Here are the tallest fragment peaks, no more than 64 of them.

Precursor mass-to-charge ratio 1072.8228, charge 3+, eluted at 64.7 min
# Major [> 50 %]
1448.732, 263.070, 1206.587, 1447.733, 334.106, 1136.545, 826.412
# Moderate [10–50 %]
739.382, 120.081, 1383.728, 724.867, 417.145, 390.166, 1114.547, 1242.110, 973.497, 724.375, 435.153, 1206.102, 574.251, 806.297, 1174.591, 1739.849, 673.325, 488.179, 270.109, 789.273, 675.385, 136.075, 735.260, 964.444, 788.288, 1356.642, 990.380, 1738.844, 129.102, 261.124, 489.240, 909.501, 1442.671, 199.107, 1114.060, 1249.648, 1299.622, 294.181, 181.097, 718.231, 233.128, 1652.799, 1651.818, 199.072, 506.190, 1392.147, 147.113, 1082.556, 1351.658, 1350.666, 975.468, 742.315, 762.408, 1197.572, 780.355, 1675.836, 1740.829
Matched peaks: 147.113 = y1 +K | 739.382 = y6 | 826.412 = y7 +S | 1136.545 = y9 +YF | 1350.666 = y11 +TI | 1447.733 = y12 +P | 724.375 = y12++ | 1651.818 = y14 +GF | 1738.844 = y15 +S | 1114.060 = y19++ | 1206.102 = y21++ +PS | 263.070 = b2 +M[Oxidation]D | 334.106 = b3 +A | 435.153 = b4 +T | 506.190 = b5 +A | 735.260 = b7 +ND | 806.297 = b8 +A | 990.380 = b10 +PS | 129.102 = y1-H2O | 675.385 = y6-CH4SO | 1383.728 = y12-CH4SO | 975.468 = y17-NH3++ | 1197.572 = y21-NH3++ | 199.072 = b2-CH4SO | 270.109 = b3-CH4SO | 417.145 = b4-H2O | 488.179 = b5-H2O | 718.231 = b7-NH3 | 788.288 = b8-H2O | 789.273 = b8-NH3 | 181.097 = internal PT-H2O | 199.107 = internal PT | 233.128 = internal PY-CO | 261.124 = internal PY | 390.166 = internal PYE | 574.251 = internal PSPYE | 120.081 = imm(F) | 136.075 = imm(Y) | 1351.658 = y11 M+1 | 1448.732 = y12 M+1 | 1739.849 = y15 M+1
Proposed sequence: M[Oxidation]DATANDAPSPYEVSGFPTIYFSPM[Oxidation]YGKK (prob. 99%)
Formula: C145H210N32O47S2
Monoisotopic mass: 3215.4468 Da
Stretches of unproven order: M1-D2, N6-D7, P9-S10, P11-V14, G16-F17, T19-I20, Y21-F22, P24-K28

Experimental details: The digestion used trypsin. Fragmentation method: HCD.